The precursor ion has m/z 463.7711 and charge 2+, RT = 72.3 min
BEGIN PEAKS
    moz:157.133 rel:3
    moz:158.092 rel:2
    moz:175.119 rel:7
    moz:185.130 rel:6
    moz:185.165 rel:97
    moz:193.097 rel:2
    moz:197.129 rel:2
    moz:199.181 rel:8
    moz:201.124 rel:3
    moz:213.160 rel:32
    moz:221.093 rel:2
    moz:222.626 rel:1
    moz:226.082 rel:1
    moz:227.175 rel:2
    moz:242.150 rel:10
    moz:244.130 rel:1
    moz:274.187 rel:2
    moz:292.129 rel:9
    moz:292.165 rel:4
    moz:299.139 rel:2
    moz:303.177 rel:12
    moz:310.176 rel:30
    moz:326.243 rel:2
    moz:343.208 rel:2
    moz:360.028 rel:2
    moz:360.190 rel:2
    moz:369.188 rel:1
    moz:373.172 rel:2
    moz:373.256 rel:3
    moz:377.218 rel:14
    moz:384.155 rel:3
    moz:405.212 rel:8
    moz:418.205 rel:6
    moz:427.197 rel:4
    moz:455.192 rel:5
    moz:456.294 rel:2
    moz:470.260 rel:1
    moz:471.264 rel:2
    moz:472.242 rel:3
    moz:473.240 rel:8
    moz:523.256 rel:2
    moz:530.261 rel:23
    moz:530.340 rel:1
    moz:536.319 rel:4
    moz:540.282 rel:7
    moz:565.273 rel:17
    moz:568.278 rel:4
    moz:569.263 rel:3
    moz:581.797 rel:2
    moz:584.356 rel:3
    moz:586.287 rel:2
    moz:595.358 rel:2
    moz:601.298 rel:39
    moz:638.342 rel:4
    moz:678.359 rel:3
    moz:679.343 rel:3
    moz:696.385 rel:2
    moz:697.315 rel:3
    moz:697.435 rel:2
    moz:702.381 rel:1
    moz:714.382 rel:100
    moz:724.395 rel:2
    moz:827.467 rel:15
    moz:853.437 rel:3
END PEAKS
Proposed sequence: VILAGYYK
P(correct): 99%
Not ruled out: none
Modified residues: none | Precursor error: +0.4 ppm | Matched intensity: 73% | Backbone bonds with an ion: 6 of 7 | From protein: Uncharacterized protein aq_1776 (aq_1776, O67652) | Species: Aquifex aeolicus | Measured neutral mass: 925.528 Da
Peaks accounted for:
157.133 int(LA-28)
185.130 int(LA)
185.165 a2
193.097 int(GY-28)
199.181 int(IL-28)
213.160 b2
221.093 int(GY)
227.175 int(IL)
242.150 int(LAG)
292.129 int(AGY)
292.165 y2-18
310.176 y2
326.243 b3
384.155 int(GYY)
405.212 int(LAGY)
455.192 int(AGYY)
473.240 y3
530.261 y4
601.298 y5
714.382 y6
827.467 y7
Probably mixed in: KDEVNQLFDGAR [z=3] - y1 175.119, b2 244.130, y3 303.177, b3 373.172, y4 418.205, b4 472.242, y5 565.273, b5 586.287, y6 678.359

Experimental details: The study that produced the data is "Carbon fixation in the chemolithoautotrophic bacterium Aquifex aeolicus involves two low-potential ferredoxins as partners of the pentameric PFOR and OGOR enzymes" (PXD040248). Sampled organism(s): Aquifex aeolicus. Shotgun proteomic profiling of the chemolithoautotrophic hyperthermophile Aquifex aeolicus grown on hydrogen, thiosulfate and CO2, to check which carbon fixation enzymes (reverse TCA cycle, putative Wood-Ljungdahl-like pathway) are produced. These two runs are duplicate total-protein extracts prepared with the S-Trap method; there is no experimental contrast. Sample details: strain: VF5; material: cells; medium: SME mineral medium with thiosulfate under H2/CO2; time: late exponential phase; extract: total protein extract (5% SDS), S-Trap digestion. The protease used was trypsin. Acquired on Q Exactive with HCD.